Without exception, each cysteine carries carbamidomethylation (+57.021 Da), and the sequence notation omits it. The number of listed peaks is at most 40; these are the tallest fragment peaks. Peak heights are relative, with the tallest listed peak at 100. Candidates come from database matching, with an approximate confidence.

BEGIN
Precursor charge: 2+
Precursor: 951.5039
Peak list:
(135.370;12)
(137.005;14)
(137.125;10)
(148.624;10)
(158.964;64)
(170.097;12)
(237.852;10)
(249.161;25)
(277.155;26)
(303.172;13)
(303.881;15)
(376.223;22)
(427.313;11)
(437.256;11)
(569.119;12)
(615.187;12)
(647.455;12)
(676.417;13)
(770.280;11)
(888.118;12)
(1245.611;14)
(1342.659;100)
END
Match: LYVIAPTTTFFEGSSIR
How sure: 0.90
Mods: none
Molecular formula: C89H136N20O26
Mass error: -0.1 ppm
Intensity explained: 42%
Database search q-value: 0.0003
Protein match: ABC efflux transporter, FtsX-domain permease protein (NVIE_028560, A0A060HPR4)
Observed mass: 1900.993 Da
Residues whose order the peaks leave open: L1-Y2, I4-A5, T7-R17
What each peak is: 249.161 a2; 277.155 b2; 376.223 b3; 1245.611 y11; 1342.659 y12

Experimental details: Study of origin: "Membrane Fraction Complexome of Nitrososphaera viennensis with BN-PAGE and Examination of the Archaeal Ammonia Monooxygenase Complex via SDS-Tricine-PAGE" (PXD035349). Sample from Nitrososphaera viennensis EN76. Conditions of this sample: strain: EN76; material: membrane fraction; medium: freshwater medium with ammonium chloride and pyruvate; setting: continuous bioreactor culture; extract: n-dodecyl-beta-D-maltoside solubilised membrane proteins, gel bands. Digested with trypsin. MS instrument: Q Exactive HF. Note that fragments of known charge are reported as if singly charged.